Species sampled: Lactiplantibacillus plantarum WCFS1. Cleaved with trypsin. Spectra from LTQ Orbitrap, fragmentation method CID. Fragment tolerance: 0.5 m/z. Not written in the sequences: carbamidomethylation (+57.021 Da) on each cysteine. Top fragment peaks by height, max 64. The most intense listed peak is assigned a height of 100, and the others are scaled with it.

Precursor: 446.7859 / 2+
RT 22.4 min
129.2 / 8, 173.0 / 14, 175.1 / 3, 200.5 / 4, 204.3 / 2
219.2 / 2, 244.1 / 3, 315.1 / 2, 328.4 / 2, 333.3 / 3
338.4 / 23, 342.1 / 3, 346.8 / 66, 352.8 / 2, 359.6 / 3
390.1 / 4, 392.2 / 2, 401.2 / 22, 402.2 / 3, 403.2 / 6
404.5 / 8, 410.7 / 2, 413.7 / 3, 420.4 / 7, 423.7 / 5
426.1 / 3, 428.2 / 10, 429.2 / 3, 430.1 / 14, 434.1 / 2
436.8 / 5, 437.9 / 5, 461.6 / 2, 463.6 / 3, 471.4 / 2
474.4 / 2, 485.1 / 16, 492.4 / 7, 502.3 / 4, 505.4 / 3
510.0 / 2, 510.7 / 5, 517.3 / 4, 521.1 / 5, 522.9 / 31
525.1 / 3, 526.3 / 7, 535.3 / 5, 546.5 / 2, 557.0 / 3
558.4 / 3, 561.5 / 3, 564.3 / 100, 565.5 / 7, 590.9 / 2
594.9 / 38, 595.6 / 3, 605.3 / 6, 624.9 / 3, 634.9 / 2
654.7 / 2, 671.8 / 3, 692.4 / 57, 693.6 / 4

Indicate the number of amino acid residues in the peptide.
7 amino acid residues.

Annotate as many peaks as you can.
175.1 y1+; 401.2 y3+; 564.3 y4+; 692.4 y5+; 346.8 y5++; 605.3 b5+; 173.0 a2+; 402.2 y3+ 13C; 565.5 y4+ 13C

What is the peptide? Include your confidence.
* SIKYLLR [confident, 99%]